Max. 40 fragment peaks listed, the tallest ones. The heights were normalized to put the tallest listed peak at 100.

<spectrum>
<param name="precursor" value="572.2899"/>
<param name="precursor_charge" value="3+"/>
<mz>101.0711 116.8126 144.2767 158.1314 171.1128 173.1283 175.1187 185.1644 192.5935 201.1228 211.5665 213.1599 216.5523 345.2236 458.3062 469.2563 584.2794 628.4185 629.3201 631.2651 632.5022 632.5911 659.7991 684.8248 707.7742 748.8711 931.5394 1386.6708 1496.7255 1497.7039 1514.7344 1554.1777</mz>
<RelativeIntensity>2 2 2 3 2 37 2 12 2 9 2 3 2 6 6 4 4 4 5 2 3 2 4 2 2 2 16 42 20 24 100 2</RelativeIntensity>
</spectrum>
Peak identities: [(101.0711, "imm. Q"), (173.1283, "a2"), (175.1187, "y1"), (201.1228, "b2"), (469.2563, "y3"), (584.2794, "y4"), (629.3201, "y10²⁺"), (748.8711, "y12-H2O²⁺"), (1386.6708, "y11"), (1496.7255, "y12-H2O"), (1497.7039, "y12-NH3"), (1514.7344, "y12")]
Sequence: SLQESRPFSVDFFR
ID confidence: 0.90
PTMs: none
Calculated monoisotopic mass: 1713.8475 Da
Cleavages seen: 6 of 13
Protein match: U3 small nucleolar RNA-associated protein 6 homolog (UTP6, Q9NYH9)
Position in protein: 499-512

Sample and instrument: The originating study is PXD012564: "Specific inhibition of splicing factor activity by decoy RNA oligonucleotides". The analysed material came from Homo sapiens. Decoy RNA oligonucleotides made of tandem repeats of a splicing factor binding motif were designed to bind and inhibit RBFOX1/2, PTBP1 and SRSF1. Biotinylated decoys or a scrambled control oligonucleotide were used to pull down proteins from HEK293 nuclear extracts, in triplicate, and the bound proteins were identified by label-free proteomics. The proteins underwent trypsin digestion. For these measurements the instrument was Q Exactive. Charge deconvolution was applied to those fragments whose charge was readable.